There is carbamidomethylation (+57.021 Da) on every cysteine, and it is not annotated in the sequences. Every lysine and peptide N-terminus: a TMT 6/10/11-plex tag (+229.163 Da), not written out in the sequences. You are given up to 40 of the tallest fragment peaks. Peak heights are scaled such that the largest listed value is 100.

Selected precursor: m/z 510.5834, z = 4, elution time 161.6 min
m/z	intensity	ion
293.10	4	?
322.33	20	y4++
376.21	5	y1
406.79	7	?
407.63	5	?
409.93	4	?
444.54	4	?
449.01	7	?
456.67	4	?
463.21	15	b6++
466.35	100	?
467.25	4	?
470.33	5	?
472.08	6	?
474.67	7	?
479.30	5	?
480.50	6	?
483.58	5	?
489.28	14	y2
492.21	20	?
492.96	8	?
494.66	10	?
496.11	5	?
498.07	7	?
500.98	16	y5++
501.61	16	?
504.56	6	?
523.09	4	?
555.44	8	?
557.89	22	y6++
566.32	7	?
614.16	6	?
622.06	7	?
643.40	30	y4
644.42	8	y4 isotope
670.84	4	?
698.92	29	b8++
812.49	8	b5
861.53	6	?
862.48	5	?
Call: QLEVILNKPGLK
Match probability: 0.99
Elemental formula: C86[13C]12H170N19[15N]3O23
Mass error: -3.8 ppm
Bond coverage: 6 of 11
Species: Rattus norvegicus
Observed mass: 2038.304 Da
Stretches of unproven order: Q1-I5, P9-G10

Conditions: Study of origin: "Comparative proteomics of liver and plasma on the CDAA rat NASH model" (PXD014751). Material from Rattus norvegicus was analysed. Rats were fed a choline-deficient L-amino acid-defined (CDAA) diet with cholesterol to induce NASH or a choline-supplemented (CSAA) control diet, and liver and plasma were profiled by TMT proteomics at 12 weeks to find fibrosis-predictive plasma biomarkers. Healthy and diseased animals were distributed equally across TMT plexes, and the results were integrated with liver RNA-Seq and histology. Experimental condition: strain: Han Wistar (RjHan:WI); time: 12 weeks on diet; diet: CDAA and CSAA animals mixed in one TMT plex. Protein digestion was performed with trypsin. The peptide ions were fragmented by CID; the mass spectrometer was Orbitrap Fusion Lumos. MS2 resolution: low (0.5 m/z tolerance).